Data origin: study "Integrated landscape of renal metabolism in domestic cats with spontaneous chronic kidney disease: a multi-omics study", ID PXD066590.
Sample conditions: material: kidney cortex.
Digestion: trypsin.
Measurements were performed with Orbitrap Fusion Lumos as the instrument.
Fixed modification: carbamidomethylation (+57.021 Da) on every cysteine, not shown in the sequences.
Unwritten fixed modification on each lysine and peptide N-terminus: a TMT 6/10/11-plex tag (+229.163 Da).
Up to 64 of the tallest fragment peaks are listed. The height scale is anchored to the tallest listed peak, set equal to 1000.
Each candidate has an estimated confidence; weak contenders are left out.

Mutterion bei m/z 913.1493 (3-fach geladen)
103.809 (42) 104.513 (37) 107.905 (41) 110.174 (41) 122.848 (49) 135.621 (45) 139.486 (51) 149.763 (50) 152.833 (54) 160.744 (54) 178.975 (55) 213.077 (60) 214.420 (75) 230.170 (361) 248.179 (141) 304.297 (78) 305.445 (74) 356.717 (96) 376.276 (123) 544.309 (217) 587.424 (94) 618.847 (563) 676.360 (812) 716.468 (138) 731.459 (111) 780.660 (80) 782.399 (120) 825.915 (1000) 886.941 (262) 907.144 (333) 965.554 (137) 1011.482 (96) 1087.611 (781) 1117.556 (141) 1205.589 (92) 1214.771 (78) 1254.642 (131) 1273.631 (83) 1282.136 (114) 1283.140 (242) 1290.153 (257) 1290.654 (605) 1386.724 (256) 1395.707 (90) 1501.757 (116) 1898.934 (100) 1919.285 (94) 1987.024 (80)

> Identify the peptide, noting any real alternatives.
  KEQQDSPDDRDSFLNQK | very strong, 99%

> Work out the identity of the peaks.
230.170 (tag ion), 376.276 (y1), 544.309 (b5^2+), 587.424 (b1), 618.847 (y8^2+), 676.360 (y9^2+), 716.468 (b2), 731.459 (y4), 782.399 (y11^2+), 825.915 (y12^2+), 886.941 (b11^2+), 907.144 (precursor-H2O^3+), 965.554 (y6), 1011.482 (y15^2+), 1087.611 (b5), 1117.556 (b15^2+), 1386.724 (b8), 1501.757 (b9)

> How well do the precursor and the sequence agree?
The theoretical value, m/z 913.1502, yields a relative error of -1.0 ppm.

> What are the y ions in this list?
y1, y4, y6, y8, y9, y11, y12 and y15.